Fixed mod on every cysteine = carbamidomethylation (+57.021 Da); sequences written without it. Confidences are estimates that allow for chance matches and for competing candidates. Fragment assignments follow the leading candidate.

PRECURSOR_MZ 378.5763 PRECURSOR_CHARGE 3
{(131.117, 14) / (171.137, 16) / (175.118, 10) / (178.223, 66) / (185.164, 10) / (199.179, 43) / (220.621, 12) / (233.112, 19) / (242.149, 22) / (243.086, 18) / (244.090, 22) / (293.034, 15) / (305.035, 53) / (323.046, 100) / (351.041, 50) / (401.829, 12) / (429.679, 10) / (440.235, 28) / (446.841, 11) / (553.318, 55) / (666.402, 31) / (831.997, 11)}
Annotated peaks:
553.318  y5
199.179  a2
666.402  y6
440.235  y4
220.621  y4^2
175.118  y1
Peptide candidates:
- ILLQILHAGR: very likely
Modifications: none; Formula: C52H92N16O12; Error: -0.9 ppm

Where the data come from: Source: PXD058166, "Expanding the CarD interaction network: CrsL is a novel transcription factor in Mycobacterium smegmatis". This one is from Mycolicibacterium smegmatis. Recorded for this sample: material: cells; genotype: wild type (untagged); time: stationary phase (24 h); medium: Middlebrook 7H9 with 0.2% glycerol and 0.05% Tween 80; extract: anti-FLAG immunoprecipitation eluate. Digestion: trypsin. Acquisition: HCD on Orbitrap Fusion Lumos.